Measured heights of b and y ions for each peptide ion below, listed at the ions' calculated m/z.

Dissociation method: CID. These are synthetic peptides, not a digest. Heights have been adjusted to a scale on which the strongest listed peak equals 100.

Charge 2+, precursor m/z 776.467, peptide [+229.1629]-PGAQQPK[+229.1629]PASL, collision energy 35
384.244[8%] = b2
387.224[5%] = y4
455.282[18%] = b3
485.300[1%] = y7(2+)
549.329[1%] = y8(2+)
583.340[100%] = b4
613.359[2%] = y10(2+)
631.885[3%] = b8(2+)
667.403[51%] = b9(2+)
710.919[29%] = b10(2+)
711.399[95%] = b5
744.482[79%] = y5
808.451[2%] = b6
841.534[60%] = y6
969.593[8%] = y7
1097.652[9%] = y8
1165.709[13%] = b7
1168.689[3%] = y9
1225.710[3%] = y10

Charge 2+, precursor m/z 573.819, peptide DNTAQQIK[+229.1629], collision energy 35
230.077[5%] = b2
331.125[5%] = b3
373.242[3%] = y4(2+)
376.276[100%] = y1
402.162[10%] = b4
408.761[2%] = y5(2+)
459.285[18%] = y6(2+)
489.360[40%] = y2
530.221[15%] = b5
617.418[27%] = y3
658.279[17%] = b6
745.477[32%] = y4
771.363[35%] = b7
816.514[6%] = y5
917.562[2%] = y6

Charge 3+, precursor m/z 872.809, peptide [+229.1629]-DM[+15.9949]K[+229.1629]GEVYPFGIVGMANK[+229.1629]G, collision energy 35
345.197[31%] = b1
433.297[12%] = y2
509.799[38%] = y8(2+)
518.281[6%] = b5(2+)
547.340[38%] = y3
567.815[19%] = b6(2+)
611.844[6%] = y10(2+)
618.377[56%] = y4
649.347[56%] = b7(2+)
660.371[12%] = y11(2+)
697.873[25%] = b8(2+)
741.902[31%] = y12(2+)
749.418[25%] = y5
771.407[44%] = b9(2+)
791.437[31%] = y13(2+)
799.918[38%] = b10(2+)
806.439[100%] = y6
849.490[19%] = b3
855.958[31%] = y14(2+)
856.460[63%] = b11(2+)
905.508[69%] = y7
906.512[50%] = b4
934.505[38%] = b13(2+)
1000.025[56%] = b14(2+)
1018.592[6%] = y8
1035.554[25%] = b5
1063.098[6%] = y16(2+)
1075.613[19%] = y9
1092.565[12%] = b16(2+)
1134.623[6%] = b6
1136.615[25%] = y17(2+)
1222.682[6%] = y10
1297.686[25%] = b7
1319.734[25%] = y11

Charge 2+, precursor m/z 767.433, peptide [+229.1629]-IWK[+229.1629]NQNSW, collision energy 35
343.254[15%] = b1
500.821[9%] = b4(2+)
529.334[8%] = b2
564.850[21%] = b5(2+)
596.309[1%] = y7(2+)
621.872[33%] = b6(2+)
648.274[3%] = y5
665.388[100%] = b7(2+)
886.591[7%] = b3
1000.634[4%] = b4
1005.531[13%] = y6
1128.693[3%] = b5
1191.611[20%] = y7